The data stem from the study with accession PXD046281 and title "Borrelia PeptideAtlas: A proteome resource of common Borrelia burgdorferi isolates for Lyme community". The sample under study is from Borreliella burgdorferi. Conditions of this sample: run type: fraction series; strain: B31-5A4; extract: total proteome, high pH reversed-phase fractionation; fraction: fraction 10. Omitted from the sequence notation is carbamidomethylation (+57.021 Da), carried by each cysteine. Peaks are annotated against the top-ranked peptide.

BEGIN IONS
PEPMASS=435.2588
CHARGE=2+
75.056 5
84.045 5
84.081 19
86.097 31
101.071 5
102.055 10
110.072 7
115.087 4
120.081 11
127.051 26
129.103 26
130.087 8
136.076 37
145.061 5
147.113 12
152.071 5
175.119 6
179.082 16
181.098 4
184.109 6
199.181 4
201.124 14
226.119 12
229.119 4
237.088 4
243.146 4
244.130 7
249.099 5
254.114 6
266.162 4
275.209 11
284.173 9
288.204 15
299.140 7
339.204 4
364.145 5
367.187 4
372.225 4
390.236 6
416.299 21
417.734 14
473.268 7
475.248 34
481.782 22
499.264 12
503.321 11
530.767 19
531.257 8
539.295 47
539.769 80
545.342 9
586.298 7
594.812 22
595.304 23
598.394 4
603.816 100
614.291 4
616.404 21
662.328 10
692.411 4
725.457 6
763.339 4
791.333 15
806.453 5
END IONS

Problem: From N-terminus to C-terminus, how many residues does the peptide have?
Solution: 7 residues in total.

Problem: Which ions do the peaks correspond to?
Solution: E-H2O immonium = 84.045, K-NH3 immonium = 84.081, L/I immonium = 86.097, E immonium = 102.055, y1-H2O = 129.103, y1-NH3 = 130.087, y1 = 147.113, a2 = 226.119, b2-NH3 = 237.088, b2 = 254.114, y2 = 275.209, a3 = 339.204, y4 = 503.321, y5-H2O = 598.394, y5 = 616.404

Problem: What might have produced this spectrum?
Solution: [Acetyl]-PNIEVKK
Match probability: 99%
Alternative assignments: none in contention

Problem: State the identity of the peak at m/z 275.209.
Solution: m/z 275.209, ion y2, the last 2 residues (KK), charge 1+.